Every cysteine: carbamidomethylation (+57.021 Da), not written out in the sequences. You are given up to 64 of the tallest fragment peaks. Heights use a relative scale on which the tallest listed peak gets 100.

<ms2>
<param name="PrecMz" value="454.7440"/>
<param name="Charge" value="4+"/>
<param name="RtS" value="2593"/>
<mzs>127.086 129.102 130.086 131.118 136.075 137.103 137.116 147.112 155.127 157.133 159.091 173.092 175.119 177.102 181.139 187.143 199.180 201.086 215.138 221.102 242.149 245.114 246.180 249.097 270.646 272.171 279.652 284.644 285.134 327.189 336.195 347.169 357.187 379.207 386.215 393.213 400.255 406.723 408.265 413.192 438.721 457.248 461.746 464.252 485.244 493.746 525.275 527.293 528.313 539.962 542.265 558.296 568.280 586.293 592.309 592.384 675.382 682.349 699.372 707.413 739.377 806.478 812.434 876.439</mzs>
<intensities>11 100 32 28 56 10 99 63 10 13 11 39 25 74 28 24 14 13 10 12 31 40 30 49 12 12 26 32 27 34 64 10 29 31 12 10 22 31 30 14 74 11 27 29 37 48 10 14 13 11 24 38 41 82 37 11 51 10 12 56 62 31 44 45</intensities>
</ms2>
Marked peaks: 147.11 = y1 +K; 246.18 = y2 +V; 393.21 = y3 +M(ox); 464.25 = y4 +A; 592.31 = y5 +Q; 739.38 = y6 +F; 876.44 = y7 +H; 438.72 = y7^2+; 201.09 = b2 +AE; 357.19 = b3 +R; 485.24 = b4 +Q; 586.29 = b5 +T; 699.37 = b6 +L; 129.10 = y1-H2O; 130.09 = y1-NH3; 400.26 = y4-CH4SO; 528.31 = y5-CH4SO; 675.38 = y6-CH4SO; 812.43 = y7-CH4SO; 406.72 = y7-CH4SO^2+; 568.28 = b5-H2O; 284.64 = b5-H2O^2+; 285.13 = b5-NH3^2+; 682.35 = b6-NH3; 173.09 = a2; 457.25 = a4; 558.30 = a5; 347.17 = int(FQA); 379.21 = int(IQH); 386.22 = int(RQT); 413.19 = int(QHF)
Best match: AERQTLIQHFQAM(ox)VK
Assignment confidence: 99%
Other possibilities: none close
Modified residues: oxidation on M13 | Error: +0.4 ppm | Protein match: Amyloid beta precursor like protein 2 (APLP2, Q06481) | Observed mass: 1814.947 Da | Order not shown by the fragments: A1-E2, I7-Q8

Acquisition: Sample species: Homo sapiens. Conditions of this sample: strain: MDA-MB-231; material: conditioned medium (secretome); method: SILAC, Q Exactive. Protease: trypsin. The peptide ions were fragmented by HCD.